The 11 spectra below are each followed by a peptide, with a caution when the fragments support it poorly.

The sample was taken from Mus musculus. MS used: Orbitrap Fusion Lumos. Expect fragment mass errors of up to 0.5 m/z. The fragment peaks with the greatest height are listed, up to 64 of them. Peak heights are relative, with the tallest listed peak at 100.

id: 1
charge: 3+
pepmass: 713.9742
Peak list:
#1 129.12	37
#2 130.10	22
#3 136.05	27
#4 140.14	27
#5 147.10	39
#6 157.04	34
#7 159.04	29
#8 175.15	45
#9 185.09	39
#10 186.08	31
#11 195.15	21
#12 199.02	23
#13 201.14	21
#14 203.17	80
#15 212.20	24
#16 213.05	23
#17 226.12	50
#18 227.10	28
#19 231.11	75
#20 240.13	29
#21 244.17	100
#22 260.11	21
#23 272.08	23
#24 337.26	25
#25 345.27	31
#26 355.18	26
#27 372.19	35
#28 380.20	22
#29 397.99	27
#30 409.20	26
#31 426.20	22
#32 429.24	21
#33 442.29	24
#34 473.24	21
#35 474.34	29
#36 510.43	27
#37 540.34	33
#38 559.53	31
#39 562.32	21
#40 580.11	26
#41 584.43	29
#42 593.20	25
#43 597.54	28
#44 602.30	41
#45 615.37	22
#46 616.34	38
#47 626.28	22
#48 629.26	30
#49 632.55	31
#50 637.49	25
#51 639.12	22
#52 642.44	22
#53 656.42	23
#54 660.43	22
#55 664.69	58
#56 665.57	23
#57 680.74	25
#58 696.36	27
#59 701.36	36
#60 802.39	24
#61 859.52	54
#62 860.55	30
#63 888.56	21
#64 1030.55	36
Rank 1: TEENVSDGS(+79.97)PNAGTVEQTPK
Probability correct: 75%
Competing matches: TEENVS(+79.97)DGSPNAGTVEQTPK 20%
The site of the modification is ambiguous.
Source protein: Cyclin-dependent kinase inhibitor 1B (Cdkn1b, P46414)
Residues: 170-189
Interpreted peaks for the leading candidate: 147.10 -> y1 | 244.17 -> y2 | 345.27 -> y3 | 473.24 -> y4 | 602.30 -> y5 | 701.36 -> y6 | 802.39 -> y7 | 859.52 -> y8 | 231.11 -> b2 | 474.34 -> b4 | 660.43 -> b6 | 129.12 -> y1-H2O | 226.12 -> y2-H2O | 562.32 -> y11-H2O++ | 203.17 -> a2 | 860.55 -> y8 isotope

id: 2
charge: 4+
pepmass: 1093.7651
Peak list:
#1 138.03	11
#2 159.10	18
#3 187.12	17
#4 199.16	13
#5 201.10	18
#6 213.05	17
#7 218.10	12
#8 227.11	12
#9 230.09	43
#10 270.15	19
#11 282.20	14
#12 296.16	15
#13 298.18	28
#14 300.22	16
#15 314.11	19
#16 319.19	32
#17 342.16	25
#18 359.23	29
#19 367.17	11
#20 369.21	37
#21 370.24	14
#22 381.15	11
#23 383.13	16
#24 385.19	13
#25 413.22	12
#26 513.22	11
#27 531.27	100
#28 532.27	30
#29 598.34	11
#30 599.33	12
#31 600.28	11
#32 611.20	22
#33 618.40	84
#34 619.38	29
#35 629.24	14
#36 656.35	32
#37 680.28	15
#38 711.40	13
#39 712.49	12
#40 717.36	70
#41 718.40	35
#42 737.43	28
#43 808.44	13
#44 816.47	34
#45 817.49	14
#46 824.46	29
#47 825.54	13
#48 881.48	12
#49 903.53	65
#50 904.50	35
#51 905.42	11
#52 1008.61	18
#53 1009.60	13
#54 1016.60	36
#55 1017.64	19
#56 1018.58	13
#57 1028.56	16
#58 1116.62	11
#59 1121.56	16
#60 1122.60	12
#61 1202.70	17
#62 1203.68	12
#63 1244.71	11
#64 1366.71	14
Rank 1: none found

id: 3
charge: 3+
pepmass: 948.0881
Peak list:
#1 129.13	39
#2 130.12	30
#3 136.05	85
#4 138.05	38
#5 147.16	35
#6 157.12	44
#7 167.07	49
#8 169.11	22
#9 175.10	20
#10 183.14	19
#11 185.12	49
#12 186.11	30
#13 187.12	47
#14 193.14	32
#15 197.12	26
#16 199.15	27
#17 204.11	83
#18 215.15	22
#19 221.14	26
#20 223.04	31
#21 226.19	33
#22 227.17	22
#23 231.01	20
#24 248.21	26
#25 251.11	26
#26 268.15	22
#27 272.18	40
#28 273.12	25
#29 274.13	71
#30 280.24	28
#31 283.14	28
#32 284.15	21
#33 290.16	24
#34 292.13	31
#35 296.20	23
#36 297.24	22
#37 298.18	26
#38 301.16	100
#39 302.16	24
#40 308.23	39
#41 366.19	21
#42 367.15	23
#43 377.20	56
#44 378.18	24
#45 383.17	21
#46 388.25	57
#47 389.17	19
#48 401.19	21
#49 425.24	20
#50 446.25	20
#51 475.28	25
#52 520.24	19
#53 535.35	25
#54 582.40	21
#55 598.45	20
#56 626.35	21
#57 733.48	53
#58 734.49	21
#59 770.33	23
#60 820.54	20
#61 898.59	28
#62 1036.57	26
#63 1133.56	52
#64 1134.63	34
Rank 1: GYSYFTGSSPPLSPST(+79.97)PSESPTFSPGK
Probability correct: 35%
Competing matches: GYSYFTGSSPPLS(+79.97)PSTPSESPTFSPGK 30%; GYSYFTGSS(+79.97)PPLSPSTPSESPTFSPGK 15%; GYSYFTGSSPPLSPS(+79.97)TPSESPTFSPGK 10%
The site of the modification is ambiguous.
Source protein: Protein bassoon (Bsn, O88737)
Residues: 1474-1500
Interpreted peaks for the leading candidate: 147.16 -> y1 | 204.11 -> y2 | 301.16 -> y3 | 388.25 -> y4 | 535.35 -> y5 | 268.15 -> y5++ | 733.48 -> y7 | 820.54 -> y8 | 475.28 -> y9++ | 1036.57 -> y10 | 1133.56 -> y11 | 221.14 -> b2 | 308.23 -> b3 | 129.13 -> y1-H2O | 187.12 -> y2-NH3 | 290.16 -> b3-H2O | 193.14 -> a2 | 280.24 -> a3 | 898.59 -> y17++ or b18-H3PO4++ | 136.05 -> immonium Y | 389.17 -> y4 isotope | 734.49 -> y7 isotope | 1134.63 -> y11 isotope

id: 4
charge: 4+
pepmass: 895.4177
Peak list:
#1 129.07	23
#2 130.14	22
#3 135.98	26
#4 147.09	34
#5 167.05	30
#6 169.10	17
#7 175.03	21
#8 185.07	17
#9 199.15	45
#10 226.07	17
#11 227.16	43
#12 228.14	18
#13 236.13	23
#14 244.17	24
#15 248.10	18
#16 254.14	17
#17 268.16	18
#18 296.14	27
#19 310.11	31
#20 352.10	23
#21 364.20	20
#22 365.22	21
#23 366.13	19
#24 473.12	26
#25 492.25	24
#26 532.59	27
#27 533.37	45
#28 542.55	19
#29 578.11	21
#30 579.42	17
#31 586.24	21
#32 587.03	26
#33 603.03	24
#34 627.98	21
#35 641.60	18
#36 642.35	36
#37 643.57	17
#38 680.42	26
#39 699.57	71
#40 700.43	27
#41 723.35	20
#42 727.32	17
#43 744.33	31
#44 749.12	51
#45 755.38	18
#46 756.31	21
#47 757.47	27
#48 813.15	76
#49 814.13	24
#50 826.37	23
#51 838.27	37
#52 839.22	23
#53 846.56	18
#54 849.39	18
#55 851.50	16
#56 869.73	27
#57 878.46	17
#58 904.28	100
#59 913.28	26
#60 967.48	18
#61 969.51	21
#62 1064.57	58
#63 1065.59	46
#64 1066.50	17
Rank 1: LLHQHDGSGSLHDVQLSLPSS(+79.97)PEPEDGDQIYK
Probability correct: 80%
Competing matches: LLHQHDGSGSLHDVQLSLPS(+79.97)SPEPEDGDQIYK 15%
The site of the modification is ambiguous.
Source protein: Serine-rich coiled-coil domain-containing protein 2 (Ccser2, Q3UHI0)
Residues: 684-715
Interpreted peaks for the leading candidate: 147.09 -> y1 | 310.11 -> y2 | 723.35 -> y6 | 838.27 -> y7 | 967.48 -> y8 | 1064.57 -> y9 | 227.16 -> b2 | 364.20 -> b3 | 492.25 -> b4 | 744.33 -> b6 | 473.12 -> b9++ | 699.57 -> b13++ | 749.12 -> b14++ | 813.15 -> b15++ | 869.73 -> b16++ | 129.07 -> y1-H2O | 533.37 -> y4-H2O | 680.42 -> y12-H3PO4++ | 727.32 -> b6-NH3 | 199.15 -> a2 | 135.98 -> immonium Y | 839.22 -> y7 isotope | 1065.59 -> y9 isotope

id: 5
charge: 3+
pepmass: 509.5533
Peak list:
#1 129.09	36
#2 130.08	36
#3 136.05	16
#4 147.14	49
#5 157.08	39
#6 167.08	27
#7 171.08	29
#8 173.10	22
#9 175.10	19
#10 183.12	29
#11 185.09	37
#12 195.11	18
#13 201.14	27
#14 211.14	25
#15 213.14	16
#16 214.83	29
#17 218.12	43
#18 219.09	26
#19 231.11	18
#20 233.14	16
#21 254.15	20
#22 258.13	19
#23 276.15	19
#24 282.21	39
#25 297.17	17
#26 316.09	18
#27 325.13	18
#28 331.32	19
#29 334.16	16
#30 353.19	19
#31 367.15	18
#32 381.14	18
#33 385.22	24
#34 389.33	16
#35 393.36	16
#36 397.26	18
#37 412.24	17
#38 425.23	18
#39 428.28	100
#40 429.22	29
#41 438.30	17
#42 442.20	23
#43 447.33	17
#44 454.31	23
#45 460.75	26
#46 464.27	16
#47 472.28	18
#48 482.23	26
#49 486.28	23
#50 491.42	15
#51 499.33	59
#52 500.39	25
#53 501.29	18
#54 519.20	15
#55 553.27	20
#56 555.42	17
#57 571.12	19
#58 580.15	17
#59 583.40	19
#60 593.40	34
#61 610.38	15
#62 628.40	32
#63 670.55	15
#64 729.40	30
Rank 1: DMS(+79.97)PSAETEAPLAK
Probability correct: 80%
Competing matches: DMSPS(+79.97)AETEAPLAK 15%
The site of the modification is ambiguous.
Source protein: Microtubule-associated protein 4 (Map4, P27546)
Residues: 515-528
Interpreted peaks for the leading candidate: 147.14 -> y1 | 218.12 -> y2 | 331.32 -> y3 | 428.28 -> y4 | 499.33 -> y5 | 628.40 -> y6 | 729.40 -> y7 | 129.09 -> y1-H2O | 130.08 -> y1-NH3 | 201.14 -> y2-NH3 | 610.38 -> y6-H2O | 316.09 -> b3-H3PO4 | 580.15 -> b5-H2O | 429.22 -> y4 isotope | 500.39 -> y5 isotope

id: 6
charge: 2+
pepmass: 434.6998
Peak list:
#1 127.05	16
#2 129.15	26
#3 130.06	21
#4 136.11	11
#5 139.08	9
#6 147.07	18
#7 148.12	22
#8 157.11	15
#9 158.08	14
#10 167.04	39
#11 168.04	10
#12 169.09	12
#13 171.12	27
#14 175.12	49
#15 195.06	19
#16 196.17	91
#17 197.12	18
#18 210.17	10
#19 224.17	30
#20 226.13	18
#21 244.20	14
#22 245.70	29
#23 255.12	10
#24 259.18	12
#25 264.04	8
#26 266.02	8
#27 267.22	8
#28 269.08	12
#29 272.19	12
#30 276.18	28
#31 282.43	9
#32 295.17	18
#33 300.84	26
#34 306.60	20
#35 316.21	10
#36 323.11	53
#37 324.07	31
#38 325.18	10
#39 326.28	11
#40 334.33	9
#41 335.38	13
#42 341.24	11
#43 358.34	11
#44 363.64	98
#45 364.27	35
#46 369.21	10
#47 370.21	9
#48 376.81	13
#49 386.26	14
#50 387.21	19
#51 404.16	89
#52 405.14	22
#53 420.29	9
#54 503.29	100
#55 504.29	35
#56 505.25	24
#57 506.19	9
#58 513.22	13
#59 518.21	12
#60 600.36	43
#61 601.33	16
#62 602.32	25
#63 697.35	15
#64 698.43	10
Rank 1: VAPGT(+79.97)STR
Probability correct: 80%
Competing matches: VAPGTS(+79.97)TR 5%; T(+79.97)SPVQTR 5%
Source protein: Large ribosomal subunit protein mL53 (Mrpl53, Q9D1H8)
Residues: 110-117
Interpreted peaks for the leading candidate: 175.12 -> y1 | 276.18 -> y2 | 171.12 -> b2 | 157.11 -> y1-H2O | 503.29 -> y5-H3PO4 | 600.36 -> y6-H3PO4 | 504.29 -> y5-H3PO4 isotope

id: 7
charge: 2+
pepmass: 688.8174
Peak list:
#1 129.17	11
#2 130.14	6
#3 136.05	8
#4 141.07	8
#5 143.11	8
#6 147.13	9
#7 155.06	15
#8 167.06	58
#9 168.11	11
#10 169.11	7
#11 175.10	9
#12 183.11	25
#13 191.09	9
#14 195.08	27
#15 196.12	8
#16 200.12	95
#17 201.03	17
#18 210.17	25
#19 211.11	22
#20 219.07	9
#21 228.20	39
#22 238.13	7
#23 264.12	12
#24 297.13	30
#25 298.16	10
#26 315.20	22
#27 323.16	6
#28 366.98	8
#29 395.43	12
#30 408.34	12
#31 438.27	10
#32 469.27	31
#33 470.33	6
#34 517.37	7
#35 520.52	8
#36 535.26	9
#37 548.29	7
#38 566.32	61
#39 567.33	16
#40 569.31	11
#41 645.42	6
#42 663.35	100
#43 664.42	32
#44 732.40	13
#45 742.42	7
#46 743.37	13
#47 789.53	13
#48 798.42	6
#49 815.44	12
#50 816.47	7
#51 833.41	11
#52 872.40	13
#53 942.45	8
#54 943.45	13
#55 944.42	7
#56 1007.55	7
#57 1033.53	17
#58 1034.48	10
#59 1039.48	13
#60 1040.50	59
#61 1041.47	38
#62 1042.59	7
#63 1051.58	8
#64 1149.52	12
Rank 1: NLS(+79.97)MTSPPPGPAK
Probability correct: 55%
Competing matches: NLSMTS(+79.97)PPPGPAK 40%; NLSMT(+79.97)SPPPGPAK 5%
The site of the modification is ambiguous.
Source protein: Jouberin (Ahi1, Q8K3E5)
Residues: 851-863
Interpreted peaks for the leading candidate: 147.13 -> y1 | 315.20 -> y3 | 469.27 -> y5 | 566.32 -> y6 | 663.35 -> y7 | 1149.52 -> y11 | 228.20 -> b2 | 129.17 -> y1-H2O | 548.29 -> y6-H2O | 645.42 -> y7-H2O | 732.40 -> y8-H2O | 833.41 -> y9-H2O | 1051.58 -> y11-H3PO4 | 210.17 -> b2-H2O | 297.13 -> b3-H3PO4 | 200.12 -> a2 | 470.33 -> y5 isotope | 567.33 -> y6 isotope | 664.42 -> y7 isotope

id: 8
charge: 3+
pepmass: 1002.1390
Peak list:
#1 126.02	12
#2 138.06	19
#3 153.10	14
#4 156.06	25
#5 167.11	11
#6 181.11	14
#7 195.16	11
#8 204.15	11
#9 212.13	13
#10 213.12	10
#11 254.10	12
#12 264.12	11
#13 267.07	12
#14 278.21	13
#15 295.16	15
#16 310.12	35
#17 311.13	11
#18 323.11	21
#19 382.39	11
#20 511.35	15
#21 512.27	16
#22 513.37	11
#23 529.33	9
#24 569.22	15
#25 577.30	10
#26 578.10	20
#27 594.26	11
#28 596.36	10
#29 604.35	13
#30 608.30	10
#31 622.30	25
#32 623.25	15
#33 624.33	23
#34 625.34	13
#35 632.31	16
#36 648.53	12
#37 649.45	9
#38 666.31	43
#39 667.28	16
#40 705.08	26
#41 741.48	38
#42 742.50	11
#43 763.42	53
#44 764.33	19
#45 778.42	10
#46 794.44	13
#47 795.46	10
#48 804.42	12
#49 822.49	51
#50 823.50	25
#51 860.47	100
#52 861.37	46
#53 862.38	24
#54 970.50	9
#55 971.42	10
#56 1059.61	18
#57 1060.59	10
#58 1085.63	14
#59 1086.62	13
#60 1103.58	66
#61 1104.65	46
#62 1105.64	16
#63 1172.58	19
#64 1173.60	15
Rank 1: no reliable match

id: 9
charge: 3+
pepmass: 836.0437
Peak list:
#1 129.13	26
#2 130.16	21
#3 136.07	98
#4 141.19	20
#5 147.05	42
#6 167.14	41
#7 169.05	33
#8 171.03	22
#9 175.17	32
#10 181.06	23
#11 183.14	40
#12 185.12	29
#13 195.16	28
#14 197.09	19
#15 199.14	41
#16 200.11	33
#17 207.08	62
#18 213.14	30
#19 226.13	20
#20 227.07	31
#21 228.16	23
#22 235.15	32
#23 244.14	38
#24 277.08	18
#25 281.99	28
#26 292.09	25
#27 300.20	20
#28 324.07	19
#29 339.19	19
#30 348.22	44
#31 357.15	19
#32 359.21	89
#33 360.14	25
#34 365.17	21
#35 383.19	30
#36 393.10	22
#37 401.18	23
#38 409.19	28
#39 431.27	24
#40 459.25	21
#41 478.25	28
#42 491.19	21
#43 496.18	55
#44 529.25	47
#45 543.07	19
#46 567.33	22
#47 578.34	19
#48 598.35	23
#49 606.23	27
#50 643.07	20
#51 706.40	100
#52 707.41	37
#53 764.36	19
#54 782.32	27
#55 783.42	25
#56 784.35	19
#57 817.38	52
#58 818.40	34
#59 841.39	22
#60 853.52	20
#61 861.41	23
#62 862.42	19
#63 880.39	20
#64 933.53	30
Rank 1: no peptide assigned

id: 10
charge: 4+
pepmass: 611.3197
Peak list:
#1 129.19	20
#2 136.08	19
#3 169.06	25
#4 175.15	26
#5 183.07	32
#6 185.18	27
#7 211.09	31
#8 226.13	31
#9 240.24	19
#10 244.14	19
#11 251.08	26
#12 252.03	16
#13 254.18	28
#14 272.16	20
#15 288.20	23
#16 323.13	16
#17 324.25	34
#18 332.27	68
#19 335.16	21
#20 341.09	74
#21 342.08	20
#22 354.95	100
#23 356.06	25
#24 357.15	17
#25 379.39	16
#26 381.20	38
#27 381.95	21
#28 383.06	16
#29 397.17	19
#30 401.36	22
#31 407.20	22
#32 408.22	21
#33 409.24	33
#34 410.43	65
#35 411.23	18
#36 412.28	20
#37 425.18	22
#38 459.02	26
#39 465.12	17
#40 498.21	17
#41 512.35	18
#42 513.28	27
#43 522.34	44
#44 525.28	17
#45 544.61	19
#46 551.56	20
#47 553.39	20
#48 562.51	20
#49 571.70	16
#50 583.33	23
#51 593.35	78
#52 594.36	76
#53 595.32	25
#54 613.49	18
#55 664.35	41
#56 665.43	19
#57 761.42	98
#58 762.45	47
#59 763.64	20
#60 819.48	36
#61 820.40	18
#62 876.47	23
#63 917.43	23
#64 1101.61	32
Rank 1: RPGTLS(+79.97)PQPLLTPQDPAALSFR
Probability correct: 95%
Source protein: Purkinje cell protein 2 (Pcp2, P12660)
Residues: 87-108
Interpreted peaks: 175.15 -> y1 | 409.24 -> y3 | 522.34 -> y4 | 593.35 -> y5 | 664.35 -> y6 | 761.42 -> y7 | 381.20 -> y7++ | 876.47 -> y8 | 1101.61 -> y10 | 254.18 -> b2 | 412.28 -> b4 | 525.28 -> b5 | 917.43 -> b8 | 819.48 -> b8-H3PO4 | 410.43 -> b8-H3PO4++ | 129.19 -> a1 | 226.13 -> a2 | 665.43 -> y6 isotope | 762.45 -> y7 isotope | 820.40 -> b8-H3PO4 isotope

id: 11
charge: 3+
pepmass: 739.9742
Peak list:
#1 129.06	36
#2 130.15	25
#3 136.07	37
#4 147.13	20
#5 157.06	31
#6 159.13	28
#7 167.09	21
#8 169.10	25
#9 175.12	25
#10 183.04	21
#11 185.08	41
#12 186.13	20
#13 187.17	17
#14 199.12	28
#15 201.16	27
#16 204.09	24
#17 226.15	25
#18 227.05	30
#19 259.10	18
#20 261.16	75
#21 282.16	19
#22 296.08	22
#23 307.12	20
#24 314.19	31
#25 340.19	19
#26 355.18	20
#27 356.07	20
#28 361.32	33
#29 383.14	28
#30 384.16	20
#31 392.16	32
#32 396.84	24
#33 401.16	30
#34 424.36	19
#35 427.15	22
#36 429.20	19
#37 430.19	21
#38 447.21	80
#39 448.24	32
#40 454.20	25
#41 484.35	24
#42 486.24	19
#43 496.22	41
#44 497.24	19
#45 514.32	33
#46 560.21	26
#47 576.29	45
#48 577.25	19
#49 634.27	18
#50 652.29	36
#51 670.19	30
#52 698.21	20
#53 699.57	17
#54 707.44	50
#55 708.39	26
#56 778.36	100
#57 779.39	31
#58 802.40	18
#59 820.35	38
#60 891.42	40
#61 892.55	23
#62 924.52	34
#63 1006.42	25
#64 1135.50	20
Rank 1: SPESLSS(+79.97)PAM(+15.99)EDLAMEWGGK
Probability correct: 90%
Competing matches: SPESLS(+79.97)SPAM(+15.99)EDLAMEWGGK 10%
The site of the modification is ambiguous.
Source protein: Microtubule-associated protein 1A (Map1a, Q9QYR6)
Residues: 1310-1329
Interpreted peaks for the leading candidate: 147.13 -> y1 | 204.09 -> y2 | 261.16 -> y3 | 447.21 -> y4 | 576.29 -> y5 | 778.36 -> y7 | 891.42 -> y8 | 1006.42 -> y9 | 1135.50 -> y10 | 185.08 -> b2 | 314.19 -> b3 | 401.16 -> b4 | 514.32 -> b5 | 129.06 -> y1-H2O | 429.20 -> y4-H2O | 430.19 -> y4-NH3 | 167.09 -> b2-H2O | 296.08 -> b3-H2O | 383.14 -> b4-H2O | 496.22 -> b5-H2O | 157.06 -> a2 | 486.24 -> a5 | 159.13 -> immonium W | 448.24 -> y4 isotope | 577.25 -> y5 isotope | 779.39 -> y7 isotope | 892.55 -> y8 isotope